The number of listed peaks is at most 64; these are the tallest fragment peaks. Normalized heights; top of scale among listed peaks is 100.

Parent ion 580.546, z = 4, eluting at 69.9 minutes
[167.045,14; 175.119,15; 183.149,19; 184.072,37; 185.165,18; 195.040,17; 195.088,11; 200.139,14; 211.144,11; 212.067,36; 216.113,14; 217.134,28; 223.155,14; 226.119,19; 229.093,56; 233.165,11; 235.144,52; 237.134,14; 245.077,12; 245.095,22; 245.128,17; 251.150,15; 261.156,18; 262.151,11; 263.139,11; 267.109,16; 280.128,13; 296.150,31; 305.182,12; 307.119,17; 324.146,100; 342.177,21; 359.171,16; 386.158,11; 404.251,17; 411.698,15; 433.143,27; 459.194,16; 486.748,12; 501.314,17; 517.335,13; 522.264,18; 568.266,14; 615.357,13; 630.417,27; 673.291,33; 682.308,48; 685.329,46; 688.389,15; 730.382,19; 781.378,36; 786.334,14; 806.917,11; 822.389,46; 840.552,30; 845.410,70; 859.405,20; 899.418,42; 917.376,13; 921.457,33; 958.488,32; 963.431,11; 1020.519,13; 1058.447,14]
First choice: NNLVEHHIQDVVVHYNFNK (confidence 0.99)
Mods: none; Calculated monoisotopic mass: 2318.1556 Da; Cleavages seen: 9 of 18; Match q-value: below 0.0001; Neutral mass: 2318.155 Da; Order taken from the database: V4-H6, H7-V11, N16-F17, N18-K19
Peak identities:
y2 261.156
y4 522.264
y5 685.329
y6 822.389
y6²⁺ 411.698
y7 921.457
y8 1020.519
y13²⁺ 806.917
b2 229.093
b3 342.177
b2-NH3 212.067

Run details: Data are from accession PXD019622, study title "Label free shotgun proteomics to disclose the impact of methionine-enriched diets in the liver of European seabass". Species sampled: Dicentrarchus labrax. The sample: material: liver; time: 85 days of feeding. Enzyme used for proteolysis: trypsin. The instrument used was Q Exactive.